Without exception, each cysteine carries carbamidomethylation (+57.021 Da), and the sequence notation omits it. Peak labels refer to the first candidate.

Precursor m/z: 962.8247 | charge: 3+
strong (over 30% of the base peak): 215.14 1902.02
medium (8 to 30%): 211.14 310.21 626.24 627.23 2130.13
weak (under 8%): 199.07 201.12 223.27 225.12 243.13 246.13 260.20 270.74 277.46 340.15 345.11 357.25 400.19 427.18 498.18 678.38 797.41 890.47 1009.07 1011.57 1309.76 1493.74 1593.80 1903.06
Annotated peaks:
260.20	y2
678.38	y6
890.47	y8
1493.74	y13
1902.02	y17
2130.13	y19
243.13	b2
225.12	b2-18
340.15	b3-18
626.24	b6-18
627.23	b6-17
215.14	a2
201.12	int VT
211.14	int IP
310.21	int PLV
400.19	int DNGL
Matches:
- EIDDNGLDIPLVVTNMTRPDSMTVIK | fairly confident, 90%
Monoisotopic mass: 2885.4514 Da | Precursor error: +0.3 ppm | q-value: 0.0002 | From protein: Putative aspartokinase (NVIE_021110, A0A060HLL3) | Organism: Nitrososphaera viennensis | Precursor neutral mass: 2885.452 Da | Residues whose order the peaks leave open: E1-I2, D3-L7, D8-I9, P10-V13, T14-R18, P19-D20, S21-V24, I25-K26

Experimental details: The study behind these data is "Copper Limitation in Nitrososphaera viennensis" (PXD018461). This one is from Nitrososphaera viennensis EN76. Sample conditions: strain: EN76; material: cells; treatment: copper limitation (TETA chelator); time: 13 days; extract: TRIzol protein extract. Proteins were subjected to digestion with trypsin. Instrument: Q Exactive Plus. Processing: isotope clusters collapsed and converted to charge 1; other peaks left as measured.